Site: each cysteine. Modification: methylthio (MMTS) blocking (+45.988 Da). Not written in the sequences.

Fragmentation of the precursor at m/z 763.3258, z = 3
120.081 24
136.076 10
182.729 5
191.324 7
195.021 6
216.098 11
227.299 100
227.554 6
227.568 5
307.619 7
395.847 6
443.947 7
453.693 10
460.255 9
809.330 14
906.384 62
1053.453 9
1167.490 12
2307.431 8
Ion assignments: y6 (809.330), y7 +P (906.384), y7(2+) (453.693), y8 +F (1053.453), y9 +N (1167.490), b2 +NT (216.098), immonium F (120.081)
Best candidate: NTLEAAMCLQNFPCQEVER
Match confidence: 0.90
Mass error: -0.4 ppm | Matched intensity: 44% | Cleavages seen: 5 of 18 | Observed mass: 2286.956 Da | Residues whose order the peaks leave open: N1-T2, L3-Q10, C14-R19

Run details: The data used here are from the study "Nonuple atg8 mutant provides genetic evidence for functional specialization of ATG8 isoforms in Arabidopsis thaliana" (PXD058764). The sample originates from Arabidopsis thaliana. Digestion: trypsin. Instrument and fragmentation method: Orbitrap Exploris 480, HCD.